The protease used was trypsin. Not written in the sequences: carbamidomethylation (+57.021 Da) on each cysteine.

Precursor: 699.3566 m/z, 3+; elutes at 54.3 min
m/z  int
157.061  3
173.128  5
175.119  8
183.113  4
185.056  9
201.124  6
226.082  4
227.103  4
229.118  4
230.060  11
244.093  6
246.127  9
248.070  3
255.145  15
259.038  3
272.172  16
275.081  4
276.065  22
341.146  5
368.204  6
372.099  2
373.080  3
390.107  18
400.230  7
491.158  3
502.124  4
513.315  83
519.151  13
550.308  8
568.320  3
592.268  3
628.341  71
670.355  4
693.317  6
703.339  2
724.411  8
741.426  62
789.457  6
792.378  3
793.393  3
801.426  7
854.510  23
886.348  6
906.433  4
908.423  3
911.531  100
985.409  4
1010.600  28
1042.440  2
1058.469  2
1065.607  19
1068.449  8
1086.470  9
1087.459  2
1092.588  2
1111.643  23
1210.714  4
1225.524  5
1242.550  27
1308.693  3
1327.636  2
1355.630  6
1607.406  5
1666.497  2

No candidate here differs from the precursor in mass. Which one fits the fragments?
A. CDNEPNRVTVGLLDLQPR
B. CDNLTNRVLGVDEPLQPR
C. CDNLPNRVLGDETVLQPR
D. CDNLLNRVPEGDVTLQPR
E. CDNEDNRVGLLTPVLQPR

A: CDNEPNRVTVGLLDLQPR.

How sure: very high
Peak labels: y8 at 911.531; y4 at 513.315; y5 at 628.341; y6 at 741.426; y9 at 1010.600; b11 at 1242.550; y10 at 1111.643; y7 at 854.510; b2 at 276.065; b3 at 390.107; y2 at 272.172; y2-NH3 at 255.145; b4 at 519.151; b9 at 1086.470; y1 at 175.119; b9-H2O at 1068.449; y3 at 400.230; b12 at 1355.630; int VT at 201.124; int NE at 244.093; y14++ at 789.457; int PNR at 368.204; b7 at 886.348; b11-NH3 at 1225.524; int VT-CO at 173.128; int NEP at 341.146; int NE-H2O at 226.082; int LD at 229.118; b4-NH3 at 502.124; int VT-H2O at 183.113; int EP at 227.103; y11 at 1210.714; b8 at 985.409; a2 at 248.070; b3-NH3 at 373.080; int PNRVT at 568.320; b14++ at 792.378; a4 at 491.158; a9 at 1058.469; b3-H2O at 372.099; a12 at 1327.636